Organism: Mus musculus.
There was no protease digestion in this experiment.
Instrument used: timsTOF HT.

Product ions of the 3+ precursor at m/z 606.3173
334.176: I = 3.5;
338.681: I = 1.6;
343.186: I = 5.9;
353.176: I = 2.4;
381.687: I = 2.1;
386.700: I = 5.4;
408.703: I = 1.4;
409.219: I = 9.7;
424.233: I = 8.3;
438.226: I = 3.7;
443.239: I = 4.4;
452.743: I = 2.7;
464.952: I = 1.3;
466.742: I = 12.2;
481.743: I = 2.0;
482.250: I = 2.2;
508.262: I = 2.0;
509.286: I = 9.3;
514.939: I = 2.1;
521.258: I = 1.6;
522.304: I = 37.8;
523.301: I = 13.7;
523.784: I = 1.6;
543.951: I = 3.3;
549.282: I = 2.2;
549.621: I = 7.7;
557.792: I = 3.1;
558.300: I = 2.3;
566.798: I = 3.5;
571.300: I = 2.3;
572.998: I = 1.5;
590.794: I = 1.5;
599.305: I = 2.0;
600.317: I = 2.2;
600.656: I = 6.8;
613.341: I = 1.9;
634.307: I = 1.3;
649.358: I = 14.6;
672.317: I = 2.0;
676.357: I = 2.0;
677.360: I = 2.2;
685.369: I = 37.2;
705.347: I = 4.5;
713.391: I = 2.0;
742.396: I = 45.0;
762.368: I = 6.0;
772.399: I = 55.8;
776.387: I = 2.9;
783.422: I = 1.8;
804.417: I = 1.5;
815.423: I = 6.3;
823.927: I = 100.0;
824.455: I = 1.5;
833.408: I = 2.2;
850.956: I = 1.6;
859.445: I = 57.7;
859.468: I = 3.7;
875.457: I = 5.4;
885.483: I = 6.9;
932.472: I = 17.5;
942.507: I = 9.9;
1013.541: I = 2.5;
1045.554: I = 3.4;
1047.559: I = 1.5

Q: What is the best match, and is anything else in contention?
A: VAYWRQAGLSYIRFS [0.90]

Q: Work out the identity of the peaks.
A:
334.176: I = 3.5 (b3);
338.681: I = 1.6 (b5 2+);
343.186: I = 5.9 (y5 2+);
353.176: I = 2.4 (unknown);
381.687: I = 2.1 (unknown);
386.700: I = 5.4 (y6 2+);
408.703: I = 1.4 (unknown);
409.219: I = 9.7 (y3);
424.233: I = 8.3 (unknown);
438.226: I = 3.7 (b7 2+);
443.239: I = 4.4 (y7 2+);
452.743: I = 2.7 (unknown);
464.952: I = 1.3 (unknown);
466.742: I = 12.2 (b8 2+);
481.743: I = 2.0 (unknown);
482.250: I = 2.2 (unknown);
508.262: I = 2.0 (unknown);
509.286: I = 9.3 (unknown);
514.939: I = 2.1 (unknown);
521.258: I = 1.6 (unknown);
522.304: I = 37.8 (y4);
523.301: I = 13.7 (unknown);
523.784: I = 1.6 (unknown);
543.951: I = 3.3 (unknown);
549.282: I = 2.2 (unknown);
549.621: I = 7.7 (y13 3+);
557.792: I = 3.1 (b10-H2O 2+);
558.300: I = 2.3 (unknown);
566.798: I = 3.5 (b10 2+);
571.300: I = 2.3 (y10 2+);
572.998: I = 1.5 (unknown);
590.794: I = 1.5 (unknown);
599.305: I = 2.0 (unknown);
600.317: I = 2.2 (prec-H2O 3+);
600.656: I = 6.8 (unknown);
613.341: I = 1.9 (unknown);
634.307: I = 1.3 (int(YWRQ));
649.358: I = 14.6 (y11 2+);
672.317: I = 2.0 (unknown);
676.357: I = 2.0 (b5);
677.360: I = 2.2 (unknown);
685.369: I = 37.2 (y5);
705.347: I = 4.5 (unknown);
713.391: I = 2.0 (unknown);
742.396: I = 45.0 (y12 2+);
762.368: I = 6.0 (unknown);
772.399: I = 55.8 (y6);
776.387: I = 2.9 (unknown);
783.422: I = 1.8 (unknown);
804.417: I = 1.5 (b6);
815.423: I = 6.3 (y13-NH3 2+);
823.927: I = 100.0 (y13 2+);
824.455: I = 1.5 (unknown);
833.408: I = 2.2 (unknown);
850.956: I = 1.6 (unknown);
859.445: I = 57.7 (y14 2+);
859.468: I = 3.7 (unknown);
875.457: I = 5.4 (b7);
885.483: I = 6.9 (y7);
932.472: I = 17.5 (b8);
942.507: I = 9.9 (y8);
1013.541: I = 2.5 (y9);
1045.554: I = 3.4 (b9);
1047.559: I = 1.5 (unknown)